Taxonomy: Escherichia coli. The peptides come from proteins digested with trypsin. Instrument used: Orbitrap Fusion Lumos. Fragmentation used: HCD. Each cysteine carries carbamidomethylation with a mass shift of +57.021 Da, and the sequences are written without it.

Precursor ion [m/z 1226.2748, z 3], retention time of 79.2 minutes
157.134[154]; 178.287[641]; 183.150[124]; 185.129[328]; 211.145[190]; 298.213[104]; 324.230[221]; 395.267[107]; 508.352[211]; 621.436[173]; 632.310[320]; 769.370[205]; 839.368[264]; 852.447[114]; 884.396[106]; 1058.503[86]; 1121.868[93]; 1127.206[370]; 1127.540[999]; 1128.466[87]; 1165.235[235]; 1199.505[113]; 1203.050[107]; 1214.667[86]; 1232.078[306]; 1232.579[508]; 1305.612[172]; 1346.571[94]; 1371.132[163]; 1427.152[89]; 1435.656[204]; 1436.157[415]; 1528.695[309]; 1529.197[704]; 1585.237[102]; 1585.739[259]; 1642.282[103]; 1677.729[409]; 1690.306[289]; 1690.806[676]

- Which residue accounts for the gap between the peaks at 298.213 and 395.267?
  Between the peaks lies a gap of 97.054, matching proline (P), for which the residue mass is 97.053.

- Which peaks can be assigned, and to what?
  157.134,a2
183.150,LP-28 internal
185.129,b2
211.145,LP internal
298.213,b3
324.230,LLP internal
395.267,b4
508.352,b5
621.436,b6
632.310,y5
769.370,y6
839.368,y14(2+)
884.396,y7
1127.206,y28(3+)
1127.540,y28(3+) iso1
1128.466,y9
1199.505,y10
1214.667,b10
1232.078,y21(2+)
1232.579,y21(2+) iso1
1305.612,y22(2+)
1346.571,y11
1371.132,y23(2+)
1427.152,y24-17(2+)
1435.656,y24(2+)
1436.157,y24(2+) iso1
1528.695,y25(2+)
1529.197,y25(2+) iso1
1585.237,y26(2+)
1585.739,y26(2+) iso1
1677.729,y14
1690.306,y28(2+)
1690.806,y28(2+) iso1

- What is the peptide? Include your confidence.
  ALLPLLWEMFPNHPNLLPAYFAEDDHPQMEK (0.99)